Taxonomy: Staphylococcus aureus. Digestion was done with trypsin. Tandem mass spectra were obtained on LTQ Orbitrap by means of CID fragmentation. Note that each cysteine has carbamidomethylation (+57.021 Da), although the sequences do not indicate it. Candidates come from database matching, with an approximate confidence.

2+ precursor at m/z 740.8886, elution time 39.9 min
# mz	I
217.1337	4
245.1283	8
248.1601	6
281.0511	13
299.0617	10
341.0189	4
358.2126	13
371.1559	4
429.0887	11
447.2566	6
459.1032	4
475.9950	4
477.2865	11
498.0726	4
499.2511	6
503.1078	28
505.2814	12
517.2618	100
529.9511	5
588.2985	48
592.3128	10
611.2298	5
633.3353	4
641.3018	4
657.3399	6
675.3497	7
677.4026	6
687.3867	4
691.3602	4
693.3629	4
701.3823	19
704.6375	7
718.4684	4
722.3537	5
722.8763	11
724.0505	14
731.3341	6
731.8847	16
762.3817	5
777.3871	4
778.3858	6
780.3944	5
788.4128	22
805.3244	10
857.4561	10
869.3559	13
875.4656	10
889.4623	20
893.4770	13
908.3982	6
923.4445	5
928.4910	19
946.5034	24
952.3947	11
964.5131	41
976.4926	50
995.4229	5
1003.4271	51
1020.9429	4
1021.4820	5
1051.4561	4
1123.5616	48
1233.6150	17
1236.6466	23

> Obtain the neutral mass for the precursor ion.
1479.763 Da; that is (m/z − 1.00728) times 2.

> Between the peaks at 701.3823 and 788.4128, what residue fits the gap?
The spacing comes out at 87.0305. That corresponds to serine (S), residue mass 87.0320.

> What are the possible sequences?
PFLFSTSLAPGDTK
Confidence: firm, 99%

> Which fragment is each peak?
a2 at 217.1337 | b2 at 245.1283 | y2 at 248.1601 | b3 at 358.2126 | PGDT internal at 371.1559 | a4 at 477.2865 | y5-H2O at 499.2511 | b4 at 505.2814 | y5 at 517.2618 | y6 at 588.2985 | b5 at 592.3128 | b6-H2O at 675.3497 | b6 at 693.3629 | y7 at 701.3823 | prec-H2O 2+ at 731.8847 | b7-H2O at 762.3817 | b7 at 780.3944 | y8 at 788.4128 | b8-H2O at 875.4656 | y9 at 889.4623 | b8 at 893.4770 | b9-H2O at 946.5034 | b9 at 964.5131 | y10 at 976.4926 | y11 at 1123.5616 | b12 at 1233.6150 | y12 at 1236.6466

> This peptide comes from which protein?
Putative pyridoxal phosphate-dependent acyltransferase (SAV0550, P60121), residues 268 to 281.

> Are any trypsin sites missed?
No site was missed.